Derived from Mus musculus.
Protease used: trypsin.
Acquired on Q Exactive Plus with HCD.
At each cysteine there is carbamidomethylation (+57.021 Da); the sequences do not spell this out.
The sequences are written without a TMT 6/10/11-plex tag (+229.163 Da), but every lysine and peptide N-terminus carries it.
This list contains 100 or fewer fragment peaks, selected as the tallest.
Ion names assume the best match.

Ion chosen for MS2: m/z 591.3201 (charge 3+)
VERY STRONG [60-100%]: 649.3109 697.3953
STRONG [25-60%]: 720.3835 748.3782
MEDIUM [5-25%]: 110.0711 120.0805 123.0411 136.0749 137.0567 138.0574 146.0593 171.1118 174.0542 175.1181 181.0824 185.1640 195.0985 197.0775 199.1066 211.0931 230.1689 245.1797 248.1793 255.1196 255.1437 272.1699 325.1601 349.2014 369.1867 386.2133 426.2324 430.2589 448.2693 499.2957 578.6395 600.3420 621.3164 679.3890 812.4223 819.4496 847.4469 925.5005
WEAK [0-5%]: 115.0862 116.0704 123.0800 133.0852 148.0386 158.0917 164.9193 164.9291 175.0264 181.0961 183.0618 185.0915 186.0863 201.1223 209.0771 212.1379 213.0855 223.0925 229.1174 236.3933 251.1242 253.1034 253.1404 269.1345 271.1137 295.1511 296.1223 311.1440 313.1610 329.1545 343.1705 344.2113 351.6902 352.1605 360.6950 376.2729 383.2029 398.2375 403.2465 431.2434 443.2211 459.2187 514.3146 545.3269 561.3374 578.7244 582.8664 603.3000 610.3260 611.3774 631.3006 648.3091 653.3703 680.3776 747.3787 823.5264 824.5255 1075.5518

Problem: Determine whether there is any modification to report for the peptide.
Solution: Yes; dioxidation on W4.

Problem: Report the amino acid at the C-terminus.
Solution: Arginine, i.e. R.

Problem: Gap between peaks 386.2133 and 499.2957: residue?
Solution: Difference 113.0824, in line with leucine or isoleucine (L/I) (residue mass 113.0841).

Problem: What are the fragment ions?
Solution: [(175.1181, "y1"), (272.1699, "y2"), (386.2133, "y3"), (499.2957, "y4"), (600.3420, "y5"), (697.3953, "y6"), (349.2014, "y6++"), (812.4223, "y7"), (925.5005, "y8"), (344.2113, "b2"), (431.2434, "b3"), (649.3109, "b4"), (748.3782, "b5"), (847.4469, "b6"), (1075.5518, "b8"), (158.0917, "y1-NH3"), (255.1437, "y2-NH3"), (369.1867, "y3-NH3"), (679.3890, "y6-H2O"), (631.3006, "b4-H2O"), (403.2465, "a3"), (621.3164, "a4"), (720.3835, "a5"), (819.4496, "a6"), (171.1118, "internal-PT-CO"), (181.0961, "internal-PT-H2O"), (185.0915, "internal-DP-CO"), (199.1066, "internal-PT"), (201.1223, "internal-ID-CO"), (213.0855, "internal-DP"), (229.1174, "internal-ID"), (426.2324, "internal-PTIN"), (230.1689, "tag ion")]

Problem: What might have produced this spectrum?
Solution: GGSW(+31.99)VVIDPTINPR
Reliability: 90%

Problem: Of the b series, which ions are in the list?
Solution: b2, b3, b4, b5, b6 and b8.

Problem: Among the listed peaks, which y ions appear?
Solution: y1, y2, y3, y4, y5, y6, y7 and y8.

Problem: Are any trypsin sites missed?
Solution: Zero.

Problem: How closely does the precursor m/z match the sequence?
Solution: The deviation from the calculated m/z of 591.3229 is -4.7 ppm.